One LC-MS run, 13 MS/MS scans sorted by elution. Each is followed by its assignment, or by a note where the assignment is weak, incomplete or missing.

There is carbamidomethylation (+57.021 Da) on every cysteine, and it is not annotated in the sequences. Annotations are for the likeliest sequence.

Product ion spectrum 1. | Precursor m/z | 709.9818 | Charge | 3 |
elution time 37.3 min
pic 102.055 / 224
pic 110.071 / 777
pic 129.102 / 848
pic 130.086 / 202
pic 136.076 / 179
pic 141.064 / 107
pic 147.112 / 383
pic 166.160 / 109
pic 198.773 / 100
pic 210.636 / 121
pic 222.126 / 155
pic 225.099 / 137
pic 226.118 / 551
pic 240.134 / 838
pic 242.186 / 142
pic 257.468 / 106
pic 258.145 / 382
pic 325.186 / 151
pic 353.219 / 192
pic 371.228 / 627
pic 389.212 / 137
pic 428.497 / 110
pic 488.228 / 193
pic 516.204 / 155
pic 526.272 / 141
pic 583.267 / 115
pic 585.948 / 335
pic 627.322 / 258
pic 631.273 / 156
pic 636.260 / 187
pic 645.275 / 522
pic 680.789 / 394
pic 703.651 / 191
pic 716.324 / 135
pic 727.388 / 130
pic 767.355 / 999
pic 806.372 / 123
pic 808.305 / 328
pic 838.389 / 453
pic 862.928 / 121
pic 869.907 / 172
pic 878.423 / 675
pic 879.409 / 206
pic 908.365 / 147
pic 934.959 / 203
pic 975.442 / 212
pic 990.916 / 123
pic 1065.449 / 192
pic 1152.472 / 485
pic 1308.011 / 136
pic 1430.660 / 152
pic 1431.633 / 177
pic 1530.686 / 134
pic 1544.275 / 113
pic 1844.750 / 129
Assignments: y_1+ (147.112), y_5+ (583.267), y_7+ (767.355), y_8+ (838.389), y_9+ (975.442), y_9++ (488.228), y_15++ (806.372), b_4+ (516.204), b_6+ (808.305), b_9+ (1065.449), b_10+ (1152.472), b_11++ (645.275), b_12++ (680.789), b_18++ (990.916), y_1-H2O+ (129.102), y_1-NH3+ (130.086), y_2-H2O+ (258.145), y_14-H2O+ (1430.660), y_14-NH3+ (1431.633), y_14-NH3++ (716.324), b_11-H2O++ (636.260), prec-H2O+++ (703.651), internal SH (225.099), immonium E (102.055), immonium H (110.071), immonium Y (136.076)
Top hit: RDDEYEVSASHAPSSGYEK at M+1, strong
Modified residues: none
Matched intensity: 56%
Backbone bonds with an ion: 8 of 18
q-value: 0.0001

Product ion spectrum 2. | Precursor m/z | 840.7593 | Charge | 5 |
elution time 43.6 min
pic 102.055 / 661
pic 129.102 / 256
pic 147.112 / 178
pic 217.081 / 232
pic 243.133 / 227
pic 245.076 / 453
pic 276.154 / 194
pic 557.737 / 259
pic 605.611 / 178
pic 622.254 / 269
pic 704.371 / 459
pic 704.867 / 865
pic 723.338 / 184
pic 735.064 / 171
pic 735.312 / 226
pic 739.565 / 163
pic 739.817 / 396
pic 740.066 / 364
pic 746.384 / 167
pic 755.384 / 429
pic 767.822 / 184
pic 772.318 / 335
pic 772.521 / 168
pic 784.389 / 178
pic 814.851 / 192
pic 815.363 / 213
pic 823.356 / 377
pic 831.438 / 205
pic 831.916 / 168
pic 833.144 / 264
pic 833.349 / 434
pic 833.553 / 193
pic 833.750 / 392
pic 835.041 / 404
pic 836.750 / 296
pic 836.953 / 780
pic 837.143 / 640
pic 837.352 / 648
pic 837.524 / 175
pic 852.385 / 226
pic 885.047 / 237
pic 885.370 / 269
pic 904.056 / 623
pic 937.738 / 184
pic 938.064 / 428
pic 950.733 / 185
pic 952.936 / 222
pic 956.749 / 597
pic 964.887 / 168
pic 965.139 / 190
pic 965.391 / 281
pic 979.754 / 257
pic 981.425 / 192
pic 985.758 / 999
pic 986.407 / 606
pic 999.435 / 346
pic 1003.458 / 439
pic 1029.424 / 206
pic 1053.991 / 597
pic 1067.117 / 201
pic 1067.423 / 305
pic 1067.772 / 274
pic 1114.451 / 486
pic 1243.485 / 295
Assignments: y_1+ (147.112), y_2+ (276.154), y_6+ (784.389), y_14++ (814.851), y_22+++ (823.356), y_24+++ (885.047), y_25+++ (904.056), y_26+++ (937.738), y_27+++ (956.749), y_28+++ (985.758), y_30+++ (1067.117), b_2+ (243.133), b_8+ (999.435), b_9+ (1114.451), b_9++ (557.737), b_10++ (622.254), y_1-H2O+ (129.102), b_6-H2O+ (723.338), b_7-H2O+ (852.385), b_8-H2O+ (981.425), a_1+ (102.055), prec-H2O^5 (836.750), prec-NH3^5 (836.953)
Top hit: ELVHFDEEDESGTGNADHESGEGKGDNNSLEDHNKEEK at M+2, moderate

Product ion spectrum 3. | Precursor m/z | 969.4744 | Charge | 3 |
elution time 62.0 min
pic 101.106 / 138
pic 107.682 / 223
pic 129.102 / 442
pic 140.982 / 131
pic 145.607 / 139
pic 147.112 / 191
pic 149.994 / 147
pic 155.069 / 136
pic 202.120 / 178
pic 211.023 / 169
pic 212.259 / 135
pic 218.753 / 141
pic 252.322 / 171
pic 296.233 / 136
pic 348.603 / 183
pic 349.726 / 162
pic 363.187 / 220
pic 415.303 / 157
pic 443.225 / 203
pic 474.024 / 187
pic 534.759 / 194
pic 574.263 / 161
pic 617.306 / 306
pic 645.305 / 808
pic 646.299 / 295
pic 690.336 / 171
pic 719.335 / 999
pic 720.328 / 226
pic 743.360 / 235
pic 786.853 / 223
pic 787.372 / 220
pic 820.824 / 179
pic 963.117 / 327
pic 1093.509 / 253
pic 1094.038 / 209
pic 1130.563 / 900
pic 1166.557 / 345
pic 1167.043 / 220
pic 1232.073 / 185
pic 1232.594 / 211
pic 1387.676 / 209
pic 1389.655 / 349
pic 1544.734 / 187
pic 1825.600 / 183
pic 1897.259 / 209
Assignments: y_1+ (147.112), y_3+ (363.187), y_6+ (719.335), y_11++ (617.306), y_22++ (1130.563), b_5+ (443.225), b_6+ (574.263), b_7+ (645.305), b_15+ (1387.676), y_1-H2O+ (129.102), b_12-H2O++ (534.759), a_1+ (101.106), prec-NH3+++ (963.117)
Top hit: KGDAAMAPGSTVTAEQGVSADKLPMQSEK at M+2, strong
Modified residues: none
Matched intensity: 45%
Backbone bonds with an ion: 8 of 28
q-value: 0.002

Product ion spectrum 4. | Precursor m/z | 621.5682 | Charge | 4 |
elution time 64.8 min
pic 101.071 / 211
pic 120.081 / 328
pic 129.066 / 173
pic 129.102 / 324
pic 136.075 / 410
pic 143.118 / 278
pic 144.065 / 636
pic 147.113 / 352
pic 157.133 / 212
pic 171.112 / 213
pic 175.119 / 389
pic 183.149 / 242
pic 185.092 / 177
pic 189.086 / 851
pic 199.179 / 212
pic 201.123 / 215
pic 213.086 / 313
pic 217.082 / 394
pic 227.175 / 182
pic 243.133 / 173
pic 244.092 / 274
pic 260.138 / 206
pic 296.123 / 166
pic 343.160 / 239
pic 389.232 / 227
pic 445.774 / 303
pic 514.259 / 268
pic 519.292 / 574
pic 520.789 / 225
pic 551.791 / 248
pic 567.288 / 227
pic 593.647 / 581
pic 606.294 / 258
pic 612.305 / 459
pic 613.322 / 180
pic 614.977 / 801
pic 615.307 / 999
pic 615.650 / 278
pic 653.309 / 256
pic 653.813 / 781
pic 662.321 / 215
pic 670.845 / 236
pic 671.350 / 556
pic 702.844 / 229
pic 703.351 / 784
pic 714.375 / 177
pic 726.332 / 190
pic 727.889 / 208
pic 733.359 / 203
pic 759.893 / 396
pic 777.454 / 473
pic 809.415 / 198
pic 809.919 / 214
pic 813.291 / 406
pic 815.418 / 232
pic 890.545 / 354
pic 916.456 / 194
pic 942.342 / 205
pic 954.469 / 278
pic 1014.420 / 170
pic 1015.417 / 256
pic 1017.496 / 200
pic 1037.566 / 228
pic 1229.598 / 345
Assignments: y_1+ (147.113), y_4+ (514.259), y_5+ (613.322), y_6+ (714.375), y_7+ (815.418), y_8+ (916.456), y_9+ (1017.496), y_11+ (1229.598), y_11++ (615.307), b_2+ (217.082), b_13++ (733.359), y_1-H2O+ (129.102), y_11-H2O++ (606.294), b_3-H2O+ (296.123), a_2+ (189.086)
Top hit: DTPLARPEIIM(+15.99)PDTTTTVHTEK at M+1, strong
Modified residues: oxidation on M11
Matched intensity: 25%
Backbone bonds with an ion: 9 of 21
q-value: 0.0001

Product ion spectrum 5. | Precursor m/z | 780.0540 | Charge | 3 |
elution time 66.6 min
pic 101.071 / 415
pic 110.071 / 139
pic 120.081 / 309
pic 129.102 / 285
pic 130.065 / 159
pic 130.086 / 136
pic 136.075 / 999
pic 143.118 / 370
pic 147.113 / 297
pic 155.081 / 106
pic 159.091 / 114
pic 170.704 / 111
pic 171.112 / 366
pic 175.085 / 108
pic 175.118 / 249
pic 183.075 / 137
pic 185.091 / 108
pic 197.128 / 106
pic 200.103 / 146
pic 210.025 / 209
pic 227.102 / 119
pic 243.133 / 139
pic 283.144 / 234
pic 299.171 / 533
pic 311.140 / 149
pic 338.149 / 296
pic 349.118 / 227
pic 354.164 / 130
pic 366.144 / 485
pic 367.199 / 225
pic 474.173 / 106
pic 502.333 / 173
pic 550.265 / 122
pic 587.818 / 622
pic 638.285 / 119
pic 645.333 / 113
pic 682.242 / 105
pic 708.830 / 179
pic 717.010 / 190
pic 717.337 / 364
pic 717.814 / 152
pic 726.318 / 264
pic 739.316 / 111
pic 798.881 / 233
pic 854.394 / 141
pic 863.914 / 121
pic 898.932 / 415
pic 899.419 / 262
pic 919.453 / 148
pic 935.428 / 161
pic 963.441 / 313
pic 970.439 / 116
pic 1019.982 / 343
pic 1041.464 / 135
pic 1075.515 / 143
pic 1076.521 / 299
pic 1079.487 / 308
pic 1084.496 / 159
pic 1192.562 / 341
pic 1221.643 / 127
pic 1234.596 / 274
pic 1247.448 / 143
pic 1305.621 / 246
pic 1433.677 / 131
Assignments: y_1+ (147.113), y_4+ (502.333), y_9+ (1076.521), y_11+ (1234.596), y_12+ (1305.621), y_13+ (1433.677), y_13++ (717.337), y_14++ (798.881), y_16++ (898.932), y_17++ (963.441), y_18++ (1019.982), b_2+ (171.112), b_3+ (299.171), y_1-H2O+ (129.102), y_1-NH3+ (130.086), y_13-NH3++ (708.830), y_15-H2O++ (854.394), y_19-NH3++ (1075.515), a_2+ (143.118), immonium Q (101.071), immonium Y (136.075)
Top hit: VAQLEAEYQASAGECEVLNKK at M+1, very strong
Modified residues: only the fixed ones
Matched intensity: 46%
Backbone bonds with an ion: 11 of 20
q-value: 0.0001

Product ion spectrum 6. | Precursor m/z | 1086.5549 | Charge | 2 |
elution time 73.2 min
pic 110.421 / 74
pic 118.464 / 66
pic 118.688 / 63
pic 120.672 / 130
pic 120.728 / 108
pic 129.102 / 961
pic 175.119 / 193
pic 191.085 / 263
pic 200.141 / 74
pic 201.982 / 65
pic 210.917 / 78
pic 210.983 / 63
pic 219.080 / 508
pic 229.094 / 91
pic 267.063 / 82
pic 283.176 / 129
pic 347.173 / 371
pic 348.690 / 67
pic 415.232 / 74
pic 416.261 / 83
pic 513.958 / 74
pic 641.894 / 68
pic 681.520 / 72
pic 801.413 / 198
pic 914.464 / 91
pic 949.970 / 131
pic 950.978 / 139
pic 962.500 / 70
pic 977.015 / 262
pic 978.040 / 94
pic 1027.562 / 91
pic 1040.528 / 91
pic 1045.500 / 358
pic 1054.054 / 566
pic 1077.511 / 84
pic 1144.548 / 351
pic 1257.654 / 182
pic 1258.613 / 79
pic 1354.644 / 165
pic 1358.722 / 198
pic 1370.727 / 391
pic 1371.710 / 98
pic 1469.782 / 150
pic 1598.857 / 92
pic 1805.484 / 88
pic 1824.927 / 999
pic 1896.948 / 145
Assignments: y_1+ (175.119), y_7+ (801.413), y_9+ (1045.500), y_10+ (1144.548), y_11+ (1257.654), y_12+ (1370.727), y_13+ (1469.782), y_14+ (1598.857), y_16+ (1824.927), y_17++ (977.015), b_2+ (219.080), b_3+ (347.173), b_8+ (914.464), b_9+ (1027.562), b_3-CH4SO+ (283.176), a_2+ (191.085), prec-CH4SO++ (1054.054), internal AK (200.141)
Top hit: M(+15.99)AKPEEVLIVEDENGNIVR at M+1, very strong
Modified residues: oxidation on M1
Matched intensity: 59%
Backbone bonds with an ion: 10 of 18
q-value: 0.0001

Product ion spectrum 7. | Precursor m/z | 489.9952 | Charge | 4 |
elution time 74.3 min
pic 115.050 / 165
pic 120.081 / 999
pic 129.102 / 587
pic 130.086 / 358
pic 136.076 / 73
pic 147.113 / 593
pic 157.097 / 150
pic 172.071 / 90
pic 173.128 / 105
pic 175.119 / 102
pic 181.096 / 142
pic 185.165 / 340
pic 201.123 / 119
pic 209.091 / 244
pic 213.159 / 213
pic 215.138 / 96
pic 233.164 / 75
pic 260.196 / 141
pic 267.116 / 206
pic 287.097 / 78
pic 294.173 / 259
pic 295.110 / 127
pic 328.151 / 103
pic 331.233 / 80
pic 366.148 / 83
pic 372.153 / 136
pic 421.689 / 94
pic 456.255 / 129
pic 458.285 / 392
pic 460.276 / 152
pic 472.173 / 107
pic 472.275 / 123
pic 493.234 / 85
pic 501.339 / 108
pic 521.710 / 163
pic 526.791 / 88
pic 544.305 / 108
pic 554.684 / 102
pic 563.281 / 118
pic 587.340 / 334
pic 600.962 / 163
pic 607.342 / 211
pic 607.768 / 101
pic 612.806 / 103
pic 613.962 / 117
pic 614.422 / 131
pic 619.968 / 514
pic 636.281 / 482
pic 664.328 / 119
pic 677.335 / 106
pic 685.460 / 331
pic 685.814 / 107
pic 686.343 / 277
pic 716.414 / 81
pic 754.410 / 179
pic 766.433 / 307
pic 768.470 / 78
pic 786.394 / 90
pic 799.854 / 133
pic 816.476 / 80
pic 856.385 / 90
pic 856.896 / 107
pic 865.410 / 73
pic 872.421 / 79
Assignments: y_1+ (147.113), y_2+ (260.196), y_5+ (587.340), y_5++ (294.173), y_7+ (816.476), y_8++ (458.285), y_10++ (563.281), y_11++ (612.806), y_12++ (686.343), y_14++ (786.394), y_16++ (872.421), y_17+++ (600.962), y_18+++ (619.968), b_2+ (157.097), b_14++ (685.814), y_1-NH3+ (130.086), y_4-H2O+ (472.275), y_12-H2O++ (677.335), a_2+ (129.102), internal GG (115.050), internal GGG (172.071), internal SI-CO (173.128), internal SI (201.123), internal TL (215.138), internal GGGD (287.097), internal PET (328.151), immonium F (120.081)
Top hit: VGGGDSIFVGDVTKPETLK + a calcium ion in place of two protons (+37.947 Da) (site open), strong

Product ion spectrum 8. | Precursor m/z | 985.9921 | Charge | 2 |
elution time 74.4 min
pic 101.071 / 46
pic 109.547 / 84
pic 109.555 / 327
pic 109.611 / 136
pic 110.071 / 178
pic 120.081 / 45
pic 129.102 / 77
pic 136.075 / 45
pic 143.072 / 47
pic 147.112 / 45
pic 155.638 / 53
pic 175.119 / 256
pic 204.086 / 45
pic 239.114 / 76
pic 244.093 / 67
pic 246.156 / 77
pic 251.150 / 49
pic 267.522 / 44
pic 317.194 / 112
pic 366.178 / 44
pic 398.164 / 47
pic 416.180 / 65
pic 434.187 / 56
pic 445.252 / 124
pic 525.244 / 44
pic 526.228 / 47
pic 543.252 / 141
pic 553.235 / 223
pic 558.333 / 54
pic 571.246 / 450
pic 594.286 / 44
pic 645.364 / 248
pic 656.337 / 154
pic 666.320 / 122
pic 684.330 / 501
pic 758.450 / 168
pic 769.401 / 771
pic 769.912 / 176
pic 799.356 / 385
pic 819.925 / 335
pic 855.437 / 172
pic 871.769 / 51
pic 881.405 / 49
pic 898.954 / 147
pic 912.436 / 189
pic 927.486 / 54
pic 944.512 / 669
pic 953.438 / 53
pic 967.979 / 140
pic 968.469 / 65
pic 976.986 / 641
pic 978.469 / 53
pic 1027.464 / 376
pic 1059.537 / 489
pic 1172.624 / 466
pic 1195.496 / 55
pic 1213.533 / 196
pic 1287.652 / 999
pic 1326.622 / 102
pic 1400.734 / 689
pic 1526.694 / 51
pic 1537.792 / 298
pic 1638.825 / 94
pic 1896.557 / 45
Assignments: y_1+ (175.119), y_2+ (246.156), y_3+ (317.194), y_4+ (445.252), y_5+ (558.333), y_6+ (645.364), y_7+ (758.450), y_9+ (944.512), y_10+ (1059.537), y_11+ (1172.624), y_12+ (1287.652), y_13+ (1400.734), y_14+ (1537.792), y_14++ (769.401), y_15++ (819.925), y_16++ (855.437), b_5+ (434.187), b_6+ (571.246), b_7+ (684.330), b_8+ (799.356), b_9+ (912.436), b_10+ (1027.464), b_12+ (1213.533), b_13+ (1326.622), y_9-NH3+ (927.486), b_3-H2O+ (244.093), b_5-H2O+ (416.180), b_6-H2O+ (553.235), b_7-H2O+ (666.320), a_6+ (543.252), a_7+ (656.337), prec-H2O++ (976.986), internal TH (239.114), internal HL (251.150), internal HLD (366.178), immonium Q (101.071), immonium H (110.071)
Top hit: SSSATHLDLDGEISLQAAR, very strong
Modified residues: none
Matched intensity: 83%
Backbone bonds with an ion: 15 of 18
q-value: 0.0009
Peptide ends: one end was not made by the enzyme

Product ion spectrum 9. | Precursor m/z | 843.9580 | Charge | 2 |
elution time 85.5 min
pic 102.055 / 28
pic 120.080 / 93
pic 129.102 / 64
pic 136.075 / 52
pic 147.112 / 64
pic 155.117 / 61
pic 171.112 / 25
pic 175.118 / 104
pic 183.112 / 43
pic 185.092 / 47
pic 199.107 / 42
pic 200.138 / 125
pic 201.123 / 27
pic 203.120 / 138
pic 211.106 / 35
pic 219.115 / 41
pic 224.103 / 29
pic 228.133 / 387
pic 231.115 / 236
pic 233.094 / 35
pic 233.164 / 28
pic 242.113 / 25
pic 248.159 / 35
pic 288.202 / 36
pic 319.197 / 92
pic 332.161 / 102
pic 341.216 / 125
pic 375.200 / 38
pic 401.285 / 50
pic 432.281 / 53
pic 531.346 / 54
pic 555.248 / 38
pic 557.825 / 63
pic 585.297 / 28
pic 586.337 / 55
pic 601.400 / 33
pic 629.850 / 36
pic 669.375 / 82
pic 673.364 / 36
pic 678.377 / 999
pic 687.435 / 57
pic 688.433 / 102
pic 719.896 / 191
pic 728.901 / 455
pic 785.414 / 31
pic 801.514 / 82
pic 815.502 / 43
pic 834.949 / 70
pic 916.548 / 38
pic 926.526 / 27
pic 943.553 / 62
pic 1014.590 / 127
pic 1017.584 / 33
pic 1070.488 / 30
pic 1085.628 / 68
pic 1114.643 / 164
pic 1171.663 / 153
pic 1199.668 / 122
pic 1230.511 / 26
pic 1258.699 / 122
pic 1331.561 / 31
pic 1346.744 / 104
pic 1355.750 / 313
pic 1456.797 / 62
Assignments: y_1+ (175.118), y_2+ (288.202), y_3+ (401.285), y_5+ (601.400), y_6+ (688.433), y_7+ (801.514), y_8+ (916.548), y_9+ (1017.584), y_10+ (1114.643), y_10++ (557.825), y_11+ (1171.663), y_11++ (586.337), y_12+ (1258.699), y_12++ (629.850), y_13+ (1355.750), y_13++ (678.377), y_14+ (1456.797), y_14++ (728.901), b_2+ (231.115), b_3+ (332.161), y_13-H2O++ (669.375), y_14-H2O++ (719.896), y_15-H2O++ (785.414), a_2+ (203.120), prec-H2O++ (834.949), internal TP-CO (171.112), internal LS-H2O (183.112), internal PS (185.092), internal TP (199.107), internal LS (201.123), internal PSG-H2O (224.103), internal MT (233.094), internal PSG (242.113)
Top hit: VMTPSGPTDLSTVLLR, very strong
Modified residues: none
Matched intensity: 65%
Backbone bonds with an ion: 13 of 15
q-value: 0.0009
Peptide ends: one end was not made by the enzyme

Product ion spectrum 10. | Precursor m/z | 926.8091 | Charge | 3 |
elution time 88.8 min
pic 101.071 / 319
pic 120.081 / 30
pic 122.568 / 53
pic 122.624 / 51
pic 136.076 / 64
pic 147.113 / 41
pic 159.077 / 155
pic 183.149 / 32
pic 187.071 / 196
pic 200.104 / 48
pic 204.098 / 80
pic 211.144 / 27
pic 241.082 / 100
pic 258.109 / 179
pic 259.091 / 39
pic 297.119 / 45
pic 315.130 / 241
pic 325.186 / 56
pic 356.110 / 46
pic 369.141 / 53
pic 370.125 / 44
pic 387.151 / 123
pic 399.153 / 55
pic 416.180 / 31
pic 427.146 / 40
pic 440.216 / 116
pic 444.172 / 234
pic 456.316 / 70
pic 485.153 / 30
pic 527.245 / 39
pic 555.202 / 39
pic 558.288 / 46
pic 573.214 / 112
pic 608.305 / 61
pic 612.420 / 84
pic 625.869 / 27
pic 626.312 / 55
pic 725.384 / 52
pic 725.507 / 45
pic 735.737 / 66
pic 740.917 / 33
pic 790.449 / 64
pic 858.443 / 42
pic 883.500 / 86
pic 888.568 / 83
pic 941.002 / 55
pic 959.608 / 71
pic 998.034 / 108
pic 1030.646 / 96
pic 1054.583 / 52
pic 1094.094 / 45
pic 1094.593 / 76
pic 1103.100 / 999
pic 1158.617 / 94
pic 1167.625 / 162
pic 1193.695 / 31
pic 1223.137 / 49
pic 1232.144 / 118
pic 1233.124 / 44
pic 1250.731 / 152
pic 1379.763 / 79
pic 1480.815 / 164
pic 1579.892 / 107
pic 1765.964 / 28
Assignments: y_1+ (147.113), y_4+ (456.316), y_5+ (612.420), y_6+ (725.507), y_7+ (888.568), y_8+ (959.608), y_9+ (1030.646), y_10+ (1193.695), y_11+ (1250.731), y_11++ (625.869), y_12+ (1379.763), y_13+ (1480.815), y_13++ (740.917), y_14+ (1579.892), y_14++ (790.449), y_16+ (1765.964), y_16++ (883.500), y_17++ (941.002), y_18++ (998.034), y_19++ (1054.583), y_20++ (1103.100), y_21++ (1167.625), y_22++ (1232.144), b_2+ (187.071), b_3+ (315.130), b_4+ (444.172), b_5+ (573.214), y_20-H2O++ (1094.094), y_20-NH3++ (1094.593), y_21-H2O++ (1158.617), y_22-H2O++ (1223.137), b_3-H2O+ (297.119), b_4-NH3+ (427.146), b_5-H2O+ (555.202), a_2+ (159.077), a_4+ (416.180), internal PL-CO (183.149), internal AQ (200.104), internal PL (211.144), internal EE-H2O (241.082), internal QE (258.109), internal EE (259.091), internal PLN (325.186), internal QEE-H2O (369.141), internal QEE (387.151), internal PLND (440.216), internal PLNDS (527.245), internal PLNDSV (626.312), immonium Q (101.071), immonium Y (136.076)
Top hit: DAQEEPLNDSVVTEGYAAYIRPVLK at M+1, very strong
Modified residues: none
Matched intensity: 88%
Backbone bonds with an ion: 20 of 24
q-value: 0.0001

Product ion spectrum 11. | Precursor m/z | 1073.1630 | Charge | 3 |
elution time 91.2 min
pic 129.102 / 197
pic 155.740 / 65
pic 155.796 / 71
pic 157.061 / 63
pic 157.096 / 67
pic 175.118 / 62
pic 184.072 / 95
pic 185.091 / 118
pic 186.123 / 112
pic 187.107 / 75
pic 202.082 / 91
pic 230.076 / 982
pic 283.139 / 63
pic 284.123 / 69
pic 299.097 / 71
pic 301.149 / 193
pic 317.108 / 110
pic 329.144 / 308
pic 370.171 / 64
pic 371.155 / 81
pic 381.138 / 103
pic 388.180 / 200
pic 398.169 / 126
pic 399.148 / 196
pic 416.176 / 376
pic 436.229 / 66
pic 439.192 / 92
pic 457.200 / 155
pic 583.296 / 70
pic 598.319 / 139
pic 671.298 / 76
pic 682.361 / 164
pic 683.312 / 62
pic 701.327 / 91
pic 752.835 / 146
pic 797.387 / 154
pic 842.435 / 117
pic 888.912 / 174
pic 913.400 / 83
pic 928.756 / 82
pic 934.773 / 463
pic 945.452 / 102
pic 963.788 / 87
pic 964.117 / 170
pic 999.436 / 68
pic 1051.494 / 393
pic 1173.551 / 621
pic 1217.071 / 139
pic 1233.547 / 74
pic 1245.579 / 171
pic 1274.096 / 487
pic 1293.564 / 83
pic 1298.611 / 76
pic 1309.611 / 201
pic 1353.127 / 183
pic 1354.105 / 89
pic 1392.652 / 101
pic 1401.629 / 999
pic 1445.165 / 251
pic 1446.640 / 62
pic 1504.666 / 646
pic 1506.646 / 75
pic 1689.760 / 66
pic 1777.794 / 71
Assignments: y_1+ (175.118), y_4+ (436.229), y_5+ (583.296), y_6+ (682.361), y_7+ (797.387), y_9+ (999.436), y_11+ (1233.547), y_14+ (1504.666), y_14++ (752.835), y_16+ (1689.760), y_17++ (888.912), y_18++ (945.452), y_20++ (1051.494), y_22++ (1173.551), y_23++ (1217.071), y_24++ (1245.579), y_25++ (1274.096), y_26++ (1309.611), y_27++ (1353.127), y_28++ (1401.629), y_29++ (1445.165), b_2+ (230.076), b_3+ (329.144), b_4+ (416.176), b_7+ (671.298), y_28-H2O++ (1392.652), b_4-H2O+ (398.169), b_4-NH3+ (399.148), a_2+ (202.082), a_3+ (301.149), a_4+ (388.180), internal SP-CO (157.096), internal SP (185.091), internal GK (186.123), internal VS (187.107), internal PSAGG (370.171), internal PSAGGS (457.200), internal PDISGK (598.319)
Top hit: NN(+0.98)VSPSAGGSPFPDISGKPSSSFSDDVFGFGR, moderate; N(+0.98)NVSPSAGGSPFPDISGKPSSSFSDDVFGFGR, very weak
Positional isomers that this scan does not fully resolve.

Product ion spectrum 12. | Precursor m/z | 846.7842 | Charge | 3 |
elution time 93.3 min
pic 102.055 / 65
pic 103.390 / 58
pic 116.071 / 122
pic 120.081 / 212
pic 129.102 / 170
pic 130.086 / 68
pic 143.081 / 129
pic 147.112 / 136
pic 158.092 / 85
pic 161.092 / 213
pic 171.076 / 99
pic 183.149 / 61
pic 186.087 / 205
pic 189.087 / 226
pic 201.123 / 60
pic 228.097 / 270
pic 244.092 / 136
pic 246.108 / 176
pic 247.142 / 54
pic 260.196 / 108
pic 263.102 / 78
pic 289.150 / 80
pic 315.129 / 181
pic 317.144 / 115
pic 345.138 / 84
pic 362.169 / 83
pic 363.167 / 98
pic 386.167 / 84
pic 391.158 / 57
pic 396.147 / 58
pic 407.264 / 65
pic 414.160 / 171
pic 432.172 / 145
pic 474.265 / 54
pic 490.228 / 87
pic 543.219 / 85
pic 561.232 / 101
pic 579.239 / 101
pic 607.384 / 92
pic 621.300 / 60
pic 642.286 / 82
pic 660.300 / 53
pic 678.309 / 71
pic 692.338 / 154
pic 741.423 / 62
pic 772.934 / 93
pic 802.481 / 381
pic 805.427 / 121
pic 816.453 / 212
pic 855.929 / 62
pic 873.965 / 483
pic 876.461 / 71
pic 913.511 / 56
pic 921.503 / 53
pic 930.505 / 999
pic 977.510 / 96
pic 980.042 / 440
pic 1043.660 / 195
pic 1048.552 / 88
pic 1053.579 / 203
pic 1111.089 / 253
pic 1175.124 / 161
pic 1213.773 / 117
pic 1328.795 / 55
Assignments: y_1+ (147.112), y_2+ (260.196), y_3+ (407.264), y_7+ (802.481), y_9+ (1043.660), y_11+ (1213.773), y_11++ (607.384), y_12+ (1328.795), y_14++ (772.934), y_15++ (816.453), y_16++ (873.965), y_17++ (930.505), y_18++ (980.042), y_19++ (1053.579), y_20++ (1111.089), y_22++ (1175.124), b_2+ (189.087), b_3+ (246.108), b_4+ (317.144), b_5+ (432.172), b_6+ (579.239), b_7+ (678.309), y_1-H2O+ (129.102), y_1-NH3+ (130.086), y_17-H2O++ (921.503), b_2-H2O+ (171.076), b_3-H2O+ (228.097), b_5-H2O+ (414.160), b_6-H2O+ (561.232), b_7-H2O+ (660.300), a_2+ (161.092), a_4+ (289.150), internal GAD (244.092), internal FV (247.142), internal DF (263.102), internal TGAD (345.138), internal DFV (362.169), internal GADF (391.158), immonium E (102.055), immonium F (120.081)
Top hit: STGADFVLDSSEDGIIKPVQAFLK at M+1, strong
Modified residues: none
Matched intensity: 76%
Backbone bonds with an ion: 16 of 23
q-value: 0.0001

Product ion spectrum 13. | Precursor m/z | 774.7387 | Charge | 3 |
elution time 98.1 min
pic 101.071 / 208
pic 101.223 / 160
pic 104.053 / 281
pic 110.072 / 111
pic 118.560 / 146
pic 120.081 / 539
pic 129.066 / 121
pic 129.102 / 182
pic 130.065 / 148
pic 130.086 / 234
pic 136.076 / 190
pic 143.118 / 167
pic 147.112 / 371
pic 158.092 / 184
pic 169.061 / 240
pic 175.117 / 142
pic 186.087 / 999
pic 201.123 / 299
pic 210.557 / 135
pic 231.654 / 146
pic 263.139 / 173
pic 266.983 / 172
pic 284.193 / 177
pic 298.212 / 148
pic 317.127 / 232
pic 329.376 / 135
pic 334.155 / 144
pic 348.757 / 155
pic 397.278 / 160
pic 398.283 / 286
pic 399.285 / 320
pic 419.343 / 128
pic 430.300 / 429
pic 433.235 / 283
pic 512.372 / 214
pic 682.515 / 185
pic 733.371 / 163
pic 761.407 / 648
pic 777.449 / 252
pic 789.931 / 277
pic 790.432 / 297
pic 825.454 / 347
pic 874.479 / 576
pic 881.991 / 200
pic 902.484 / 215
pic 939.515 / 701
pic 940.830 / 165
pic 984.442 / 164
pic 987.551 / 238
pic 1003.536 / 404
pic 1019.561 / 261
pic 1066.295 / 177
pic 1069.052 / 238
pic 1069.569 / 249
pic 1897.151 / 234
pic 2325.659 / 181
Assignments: no assignments
Top hit: unknown

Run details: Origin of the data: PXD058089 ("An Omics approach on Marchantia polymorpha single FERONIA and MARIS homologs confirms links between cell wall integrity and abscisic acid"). Organism of origin: Marchantia polymorpha. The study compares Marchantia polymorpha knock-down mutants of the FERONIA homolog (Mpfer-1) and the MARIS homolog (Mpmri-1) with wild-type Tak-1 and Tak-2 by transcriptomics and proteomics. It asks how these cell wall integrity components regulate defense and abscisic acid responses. Experimental condition: run type: fraction series; material: thallus with rhizoids; pooled conditions: Tak-1, Tak-2, Mpfer-1, Mpmri-1; extract: strong cation exchange fractionation; fraction: SCX fraction 7. Proteins were subjected to digestion with trypsin. Fragmentation was carried out by HCD, with Q Exactive Plus as the instrument.